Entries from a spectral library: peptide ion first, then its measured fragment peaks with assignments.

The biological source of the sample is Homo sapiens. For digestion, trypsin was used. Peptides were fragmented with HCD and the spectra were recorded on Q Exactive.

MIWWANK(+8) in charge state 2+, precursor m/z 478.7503
(101.0716;4)
(104.0535;32) M immonium
(110.0717;12)
(120.0811;55)
(129.1028;6)
(130.0657;11)
(130.0867;4)
(136.0758;9)
(137.1061;3)
(137.1165;20) y1-18
(141.1023;3)
(143.1184;6)
(147.1131;6)
(155.1273;10) y1
(159.0917;33) W immonium
(172.1158;37)
(175.1194;3)
(176.1075;3)
(183.0766;4)
(199.1807;4)
(214.0984;8)
(217.1373;100) a2
(234.1334;5)
(245.1319;7) b2
(252.1449;4) y2-17
(262.1398;4)
(269.1709;18) y2
(340.2080;24) y3
(345.1721;6) WW-28 internal
(356.1393;4)
(373.1664;9) WW internal
(409.2068;5)
(444.2034;4) WWA internal
(526.2872;22) y4
(599.3705;3)
(609.3232;6)
(695.3345;6) y5-17
(712.3674;35) y5
(825.4495;5) y6
(937.5369;3)
ID confidence: 0.99